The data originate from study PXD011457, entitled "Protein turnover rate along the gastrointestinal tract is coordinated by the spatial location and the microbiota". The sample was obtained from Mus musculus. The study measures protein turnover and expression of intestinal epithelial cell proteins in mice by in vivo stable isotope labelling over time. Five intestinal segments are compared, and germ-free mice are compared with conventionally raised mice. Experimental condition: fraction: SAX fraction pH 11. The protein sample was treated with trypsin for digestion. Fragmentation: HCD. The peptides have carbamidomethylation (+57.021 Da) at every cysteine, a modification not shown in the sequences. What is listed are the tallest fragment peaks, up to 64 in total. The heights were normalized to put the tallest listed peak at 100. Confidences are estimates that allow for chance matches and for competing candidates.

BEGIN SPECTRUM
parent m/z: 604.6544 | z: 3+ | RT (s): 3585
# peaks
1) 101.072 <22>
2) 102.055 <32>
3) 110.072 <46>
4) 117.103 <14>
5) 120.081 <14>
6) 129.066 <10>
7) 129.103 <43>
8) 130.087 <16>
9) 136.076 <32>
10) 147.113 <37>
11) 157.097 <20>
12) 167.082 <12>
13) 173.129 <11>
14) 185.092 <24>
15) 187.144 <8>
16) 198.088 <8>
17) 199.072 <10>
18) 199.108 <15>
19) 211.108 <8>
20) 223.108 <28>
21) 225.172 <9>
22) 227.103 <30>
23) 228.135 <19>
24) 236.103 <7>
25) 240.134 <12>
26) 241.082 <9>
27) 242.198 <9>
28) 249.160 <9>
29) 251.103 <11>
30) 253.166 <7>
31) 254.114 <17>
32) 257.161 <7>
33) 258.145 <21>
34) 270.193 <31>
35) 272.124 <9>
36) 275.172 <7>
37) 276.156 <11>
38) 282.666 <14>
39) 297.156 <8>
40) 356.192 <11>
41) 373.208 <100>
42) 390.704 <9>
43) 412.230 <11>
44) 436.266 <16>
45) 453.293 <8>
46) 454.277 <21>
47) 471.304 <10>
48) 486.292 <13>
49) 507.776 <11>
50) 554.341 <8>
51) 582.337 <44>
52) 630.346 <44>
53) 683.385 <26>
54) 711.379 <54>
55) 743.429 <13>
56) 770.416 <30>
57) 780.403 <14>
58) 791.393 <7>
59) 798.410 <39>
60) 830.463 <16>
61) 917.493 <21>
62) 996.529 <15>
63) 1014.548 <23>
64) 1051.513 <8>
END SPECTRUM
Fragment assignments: 147.113 = y1 | 276.156 = y2 | 373.208 = y3 | 486.292 = y4 | 630.346 = y6 | 743.429 = y7 | 830.463 = y8 | 917.493 = y9 | 1014.548 = y10 | 507.776 = y10²⁺ | 270.193 = b2 | 454.277 = b4 | 582.337 = b5 | 711.379 = b6 | 356.192 = b6²⁺ | 798.410 = b7 | 129.103 = y1-H2O | 130.087 = y1-NH3 | 258.145 = y2-H2O | 996.529 = y10-H2O | 253.166 = b2-NH3 | 436.266 = b4-H2O | 282.666 = b5-H2O²⁺ | 780.403 = b7-H2O | 390.704 = b7-H2O²⁺ | 1051.513 = b10-H2O | 242.198 = a2 | 554.341 = a5 | 683.385 = a6 | 770.416 = a7 | 157.097 = int. PS-CO | 167.082 = int. PS-H2O | 185.092 = int. PS | 199.108 = int. PE-CO | 227.103 = int. PE | 254.114 = int. SPS-H2O | 272.124 = int. SPS | 101.072 = Imm-Q | 102.055 = Imm-E
Potential peptides:
#1 RLPSQESPSSLGSLPEK | 0.99
Molecular formula: C77H130N22O28 | Precursor mass error: -0.6 ppm | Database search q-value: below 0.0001